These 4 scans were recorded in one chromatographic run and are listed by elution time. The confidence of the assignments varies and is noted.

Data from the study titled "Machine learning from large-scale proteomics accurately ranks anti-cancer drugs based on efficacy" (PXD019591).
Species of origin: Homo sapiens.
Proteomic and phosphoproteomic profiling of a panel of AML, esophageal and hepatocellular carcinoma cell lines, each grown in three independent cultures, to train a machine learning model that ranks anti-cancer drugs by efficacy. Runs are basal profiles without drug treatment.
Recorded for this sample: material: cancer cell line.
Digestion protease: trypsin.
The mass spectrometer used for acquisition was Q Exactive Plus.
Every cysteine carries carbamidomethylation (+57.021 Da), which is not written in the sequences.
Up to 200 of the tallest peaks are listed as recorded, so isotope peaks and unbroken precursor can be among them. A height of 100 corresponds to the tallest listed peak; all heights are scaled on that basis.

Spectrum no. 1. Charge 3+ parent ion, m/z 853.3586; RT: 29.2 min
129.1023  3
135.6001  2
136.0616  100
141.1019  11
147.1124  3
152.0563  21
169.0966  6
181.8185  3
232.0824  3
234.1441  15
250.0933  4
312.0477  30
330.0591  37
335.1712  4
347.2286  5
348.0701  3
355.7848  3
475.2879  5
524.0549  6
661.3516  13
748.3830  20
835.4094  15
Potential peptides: {"APPS(ph)PSTNSSSNNSSNNSSGEQLSK": "uncertain", "APPSPSTNSSSNNSS(ph)NNSSGEQLSK": "outside chance", "APPSPSTNSSSNNS(ph)SNNSSGEQLSK": "outside chance", "APPSPSTNS(ph)SSNNSSNNSSGEQLSK": "outside chance"}
Annotation (first sequence):
y1-H2O: 129.10
a2: 141.10
y1: 147.11
b2: 169.10
y2: 234.14
b4-H3PO4: 335.17
y3: 347.23
y4: 475.29
y6: 661.35
y7: 748.38
y8: 835.41

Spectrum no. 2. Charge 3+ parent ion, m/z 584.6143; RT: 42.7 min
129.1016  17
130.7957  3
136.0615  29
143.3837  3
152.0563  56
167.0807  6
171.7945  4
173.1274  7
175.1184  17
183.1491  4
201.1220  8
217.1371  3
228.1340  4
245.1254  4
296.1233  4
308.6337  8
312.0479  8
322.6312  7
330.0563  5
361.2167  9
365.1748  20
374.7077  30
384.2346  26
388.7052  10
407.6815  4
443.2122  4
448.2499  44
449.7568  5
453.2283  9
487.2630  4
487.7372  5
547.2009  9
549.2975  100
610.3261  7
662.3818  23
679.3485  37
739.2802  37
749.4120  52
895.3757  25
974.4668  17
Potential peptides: {"GGLRPES(ph)PESLTSVSR": "secure"}
Annotation:
int SL-CO: 173.13
y1: 175.12
int SL: 201.12
b3: 228.13
y2-NH3: 245.13
y3: 361.22
b4: 384.23
b8-H3PO4++: 388.71
y4: 448.25
b9-H3PO4++: 453.23
y5: 549.30
b6: 610.33
y6: 662.38
b7-H3PO4: 679.35
y7: 749.41

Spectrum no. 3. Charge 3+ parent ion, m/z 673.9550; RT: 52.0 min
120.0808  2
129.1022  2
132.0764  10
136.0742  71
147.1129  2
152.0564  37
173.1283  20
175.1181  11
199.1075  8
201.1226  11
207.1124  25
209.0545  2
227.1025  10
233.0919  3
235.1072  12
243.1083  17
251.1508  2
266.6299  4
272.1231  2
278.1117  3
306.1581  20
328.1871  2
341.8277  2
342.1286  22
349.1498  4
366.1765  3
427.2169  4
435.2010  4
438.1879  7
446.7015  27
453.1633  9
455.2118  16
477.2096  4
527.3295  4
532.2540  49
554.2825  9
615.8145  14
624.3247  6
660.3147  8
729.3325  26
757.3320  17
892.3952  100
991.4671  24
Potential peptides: {"AYNQPEDLVYS(ph)QPEMR": "secure"}
Annotation:
imm Y: 136.07
y1: 175.12
int PE-CO: 199.11
a2: 207.11
int PE: 227.10
b2: 235.11
int NQ: 243.11
y4++: 266.63
int YN: 278.11
y2: 306.16
int DLV: 328.19
int PED: 342.13
b3: 349.15
y3: 435.20
y7-H3PO4++: 446.70
int PEDL: 455.21
b4: 477.21
y4: 532.25
int PEDLV: 554.28
y5: 660.31
y6-H3PO4: 729.33
y7-H3PO4: 892.40
y8-H3PO4: 991.47

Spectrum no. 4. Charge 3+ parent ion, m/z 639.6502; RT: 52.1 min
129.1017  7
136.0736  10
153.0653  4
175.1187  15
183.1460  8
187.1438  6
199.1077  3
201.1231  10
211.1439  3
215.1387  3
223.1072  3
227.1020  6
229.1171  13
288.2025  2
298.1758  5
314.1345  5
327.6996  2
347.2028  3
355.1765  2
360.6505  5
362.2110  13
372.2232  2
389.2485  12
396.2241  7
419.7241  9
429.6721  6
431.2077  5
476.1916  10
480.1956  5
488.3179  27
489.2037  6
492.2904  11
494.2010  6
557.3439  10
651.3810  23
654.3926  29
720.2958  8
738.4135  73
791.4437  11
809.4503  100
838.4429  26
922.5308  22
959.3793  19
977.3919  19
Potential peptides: {"KS(ph)PTPESSTIASYVTLR": "favoured", "KSPT(ph)PESSTIASYVTLR": "outside chance"}
Annotation (first sequence):
imm Y: 136.07
y1: 175.12
int TI-CO: 187.14
int PT: 199.11
int VT: 201.12
int TI: 215.14
int PE: 227.10
y2: 288.20
int PES: 314.13
b7-H3PO4++: 355.18
b6++: 360.65
y3-NH3: 372.22
y3: 389.25
b4-H3PO4: 396.22
b4-H2O: 476.19
y4: 488.32
b9-H2O++: 489.20
b4: 494.20
y5: 651.38
b6: 720.30
y6: 738.41
y7-H2O: 791.44
y7: 809.45
y8: 922.53
b9-H2O: 977.39